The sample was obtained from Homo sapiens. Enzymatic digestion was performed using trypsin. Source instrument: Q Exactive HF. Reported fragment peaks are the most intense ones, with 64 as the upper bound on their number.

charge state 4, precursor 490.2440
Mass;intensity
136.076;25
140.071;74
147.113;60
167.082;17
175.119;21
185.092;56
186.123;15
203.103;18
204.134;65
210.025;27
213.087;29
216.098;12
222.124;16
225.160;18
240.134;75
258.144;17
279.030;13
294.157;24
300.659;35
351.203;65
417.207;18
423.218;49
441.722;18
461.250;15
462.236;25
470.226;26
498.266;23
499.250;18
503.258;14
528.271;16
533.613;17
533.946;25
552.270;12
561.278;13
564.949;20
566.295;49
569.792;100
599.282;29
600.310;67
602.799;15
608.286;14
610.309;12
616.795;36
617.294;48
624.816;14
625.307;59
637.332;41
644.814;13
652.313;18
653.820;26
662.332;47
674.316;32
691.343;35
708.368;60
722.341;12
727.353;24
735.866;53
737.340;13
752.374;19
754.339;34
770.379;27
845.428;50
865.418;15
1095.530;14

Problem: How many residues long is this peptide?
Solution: It contains 18 residues.

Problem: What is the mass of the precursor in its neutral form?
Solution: Computed: 1956.947 Da. Method: (m/z − 1.00728) × 4.

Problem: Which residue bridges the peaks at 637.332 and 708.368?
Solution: The difference is 71.036, which corresponds to alanine (A), residue mass 71.037.

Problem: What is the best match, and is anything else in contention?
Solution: ETEKFGQGVHHAASQFGK
Confidence in the match: 99%

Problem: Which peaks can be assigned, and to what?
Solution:
mz,ion
147.113,y1
186.123,y2-H2O
203.103,a2
204.134,y2
213.087,b2-H2O
216.098,int SQ
240.134,y4++
258.144,int EK
294.157,int GVH
351.203,y3
423.218,y8++
461.250,y4-H2O
462.236,y4-NH3
470.226,b4-H2O
533.613,y15+++
533.946,y15+++ isotope
561.278,y11-NH3++
566.295,y5
569.792,y11++
610.309,y17+++
616.795,b11-H2O++
617.294,b5-H2O
624.816,y12-H2O++
625.307,y12-NH3++
637.332,y6
652.313,b12-H2O++
653.820,y13-NH3++
662.332,y13++
674.316,b6-H2O
691.343,y7-NH3
708.368,y7
727.353,y14-NH3++
735.866,y14++
845.428,y8
1095.530,b10-H2O

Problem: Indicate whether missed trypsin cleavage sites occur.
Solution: 1 in total, after K4.

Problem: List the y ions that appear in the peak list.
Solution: y1, y2, y3, y4, y5, y6, y7, y8, y11, y13, y14, y15 and y17.